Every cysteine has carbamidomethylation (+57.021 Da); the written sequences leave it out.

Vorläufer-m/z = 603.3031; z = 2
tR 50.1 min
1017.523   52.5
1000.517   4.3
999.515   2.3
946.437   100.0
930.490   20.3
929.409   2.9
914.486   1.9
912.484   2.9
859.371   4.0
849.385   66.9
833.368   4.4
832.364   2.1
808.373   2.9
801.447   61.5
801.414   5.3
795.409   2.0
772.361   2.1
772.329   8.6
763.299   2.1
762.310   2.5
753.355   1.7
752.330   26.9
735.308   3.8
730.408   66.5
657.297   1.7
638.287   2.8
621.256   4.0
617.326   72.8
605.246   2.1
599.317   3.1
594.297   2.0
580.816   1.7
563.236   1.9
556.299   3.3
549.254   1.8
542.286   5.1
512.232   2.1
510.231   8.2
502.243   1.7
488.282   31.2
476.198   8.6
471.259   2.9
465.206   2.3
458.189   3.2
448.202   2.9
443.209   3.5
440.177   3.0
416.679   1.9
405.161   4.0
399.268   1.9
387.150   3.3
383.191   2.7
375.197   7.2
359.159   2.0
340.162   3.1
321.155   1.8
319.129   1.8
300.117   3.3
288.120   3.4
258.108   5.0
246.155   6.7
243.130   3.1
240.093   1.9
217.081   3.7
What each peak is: int(SE) (217.081); y(2) (246.155); b(3)-H2O (258.108); int(SEA) (288.120); y(3) (375.197); b(4)-H2O (387.150); b(4) (405.161); a(5) (448.202); b(5)-H2O (458.189); y(4)-NH3 (471.259); b(5) (476.198); y(4) (488.282); prec-H2O²⁺ (594.297); y(5)-H2O (599.317); y(5) (617.326); y(6) (730.408); y(7) (801.447); y(8)-H2O (912.484); y(8) (930.490); y(9)-H2O (999.515); y(9) (1017.523)
Match: STSEALELEAR
Chance of being right: 0.99
Chemical formula: C49H84N14O21 | Calculated mass: 1204.5935 Da | Mass error: -1.6 ppm | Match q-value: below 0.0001 | From protein: Protein lsd90 (lsd90, A9ZLL8) | Position in protein: 201-211 | Protein's organism: Schizosaccharomyces pombe | Observed mass: 1204.592 Da | Residues the ladder does not order: S1-T2, A10-R11
Further peaks fit a co-eluting peptide: LFPPNQGYDR (2+, m/z 603.80): y(4) (510.231); y(5) (638.287); y(6) (752.330); y(7) (849.385); y(8) (946.437)

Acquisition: The biological material was derived from Schizosaccharomyces pombe 927. Anti-cMyc immunoprecipitation from mitochondria (Mg2+), short SDS-PAGE migration, Coomassie staining, in-gel trypsin digestion; nanoElute C18 Aurora column 100 min gradient, timsTOF Pro PASEF DDA, m/z 100-1700. The peptides come from proteins digested with trypsin. Which instrument? timsTOF Pro.